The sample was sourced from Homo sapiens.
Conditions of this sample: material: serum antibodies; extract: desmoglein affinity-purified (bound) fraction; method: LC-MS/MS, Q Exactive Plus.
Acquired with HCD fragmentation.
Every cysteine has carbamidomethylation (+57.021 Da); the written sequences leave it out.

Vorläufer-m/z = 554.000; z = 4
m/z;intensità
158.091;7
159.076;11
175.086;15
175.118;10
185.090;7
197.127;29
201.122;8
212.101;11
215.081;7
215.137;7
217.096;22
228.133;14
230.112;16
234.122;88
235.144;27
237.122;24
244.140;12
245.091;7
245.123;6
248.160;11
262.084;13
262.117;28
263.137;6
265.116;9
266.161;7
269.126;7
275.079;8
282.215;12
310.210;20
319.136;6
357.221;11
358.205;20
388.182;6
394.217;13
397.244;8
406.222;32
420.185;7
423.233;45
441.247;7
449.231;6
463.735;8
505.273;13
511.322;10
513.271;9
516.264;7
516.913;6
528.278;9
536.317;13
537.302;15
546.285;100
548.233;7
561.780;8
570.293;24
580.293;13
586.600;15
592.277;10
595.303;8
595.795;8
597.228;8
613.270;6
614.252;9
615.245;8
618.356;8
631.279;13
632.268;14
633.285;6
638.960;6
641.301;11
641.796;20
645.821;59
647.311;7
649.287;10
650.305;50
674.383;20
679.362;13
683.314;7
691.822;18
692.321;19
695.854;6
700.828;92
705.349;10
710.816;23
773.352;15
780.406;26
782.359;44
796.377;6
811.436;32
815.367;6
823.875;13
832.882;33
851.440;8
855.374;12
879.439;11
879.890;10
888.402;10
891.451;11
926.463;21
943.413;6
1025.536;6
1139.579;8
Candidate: NFGTQTYTCNVDHKPSNTK with an M+1 precursor
Confidence: 0.85
Modifications: only the fixed ones
Molecular formula: C93H142N28O33S
Calculated mass: 2211.0015 Da
Matched intensity: 56%
From protein: Immunoglobulin heavy constant gamma 2 (IGHG2, P01859)
Residues: 75-93
Protein's organism: Homo sapiens
Ion assignments:
internal-GT: 159.076
internal-PS: 185.090
internal-TQ-H2O: 212.101
internal-TQ: 230.112
a2: 234.122
internal-TY-CO: 237.122
b2-NH3: 245.091
y2: 248.160
internal-TC: 262.084
b2: 262.117
internal-TY: 265.116
internal-HK: 266.161
internal-CN: 275.079
b3: 319.136
internal-GTQT: 388.182
y7 2+: 406.222
b4: 420.185
y4: 449.231
y8 2+: 463.735
y9 2+: 513.271
y5-H2O: 528.278
y5: 546.285
y10-NH3 2+: 561.780
y10 2+: 570.293
b6-H2O: 631.279
b6-NH3: 632.268
y11-H2O 2+: 641.301
y11-NH3 2+: 641.796
b6: 649.287
y11 2+: 650.305
y6: 674.383
y12-H2O 2+: 691.822
y12-NH3 2+: 692.321
y12 2+: 700.828
y13-H2O 2+: 773.352
y13 2+: 782.359
y7: 811.436
y14-H2O 2+: 823.875
y14 2+: 832.882
y15-NH3 2+: 888.402
y8: 926.463
y9: 1025.536
y10: 1139.579